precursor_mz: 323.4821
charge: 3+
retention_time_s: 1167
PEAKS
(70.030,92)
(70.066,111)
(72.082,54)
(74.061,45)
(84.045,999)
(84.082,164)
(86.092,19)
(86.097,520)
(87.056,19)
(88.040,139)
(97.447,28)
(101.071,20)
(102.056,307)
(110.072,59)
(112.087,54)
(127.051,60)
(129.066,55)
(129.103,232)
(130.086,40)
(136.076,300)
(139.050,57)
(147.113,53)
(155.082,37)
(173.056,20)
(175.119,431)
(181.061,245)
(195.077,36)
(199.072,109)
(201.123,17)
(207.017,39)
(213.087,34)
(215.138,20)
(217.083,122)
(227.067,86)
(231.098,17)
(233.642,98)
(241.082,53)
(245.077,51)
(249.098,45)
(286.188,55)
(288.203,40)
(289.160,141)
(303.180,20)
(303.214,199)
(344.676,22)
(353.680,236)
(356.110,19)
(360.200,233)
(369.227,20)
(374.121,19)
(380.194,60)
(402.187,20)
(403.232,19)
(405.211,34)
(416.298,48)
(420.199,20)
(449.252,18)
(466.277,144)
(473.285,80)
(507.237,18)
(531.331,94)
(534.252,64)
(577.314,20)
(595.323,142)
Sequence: EDEEYKR - 0.99
Molecular formula: C40H61N11O17 | Intensity explained: 56% | Cleavages seen: 6 of 6 | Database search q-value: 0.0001 | From protein: Acetyl-CoA acetyltransferase, mitochondrial (Acat1, Q8QZT1) | Organism: Mus musculus | Measured neutral mass: 967.424 Da
Fragment annotation:
mz,ion
84.045,immonium E-H2O
84.082,immonium K-NH3
88.040,immonium D
102.056,a1
112.087,immonium R-NH3
136.076,immonium Y
175.119,y1
217.083,a2
227.067,b2-H2O
233.642,y3²⁺
245.077,b2
286.188,y2-NH3
289.160,y4-H2O²⁺
303.214,y2
353.680,y5-H2O²⁺
356.110,b3-H2O
374.121,b3
420.199,y6²⁺
449.252,y3-NH3
466.277,y3
577.314,y4-H2O
595.323,y4

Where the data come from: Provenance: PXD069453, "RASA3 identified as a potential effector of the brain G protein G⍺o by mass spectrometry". The sample comes from Mus musculus. Peptides were produced with trypsin as the protease. Spectra were recorded on Q Exactive Plus using HCD fragmentation.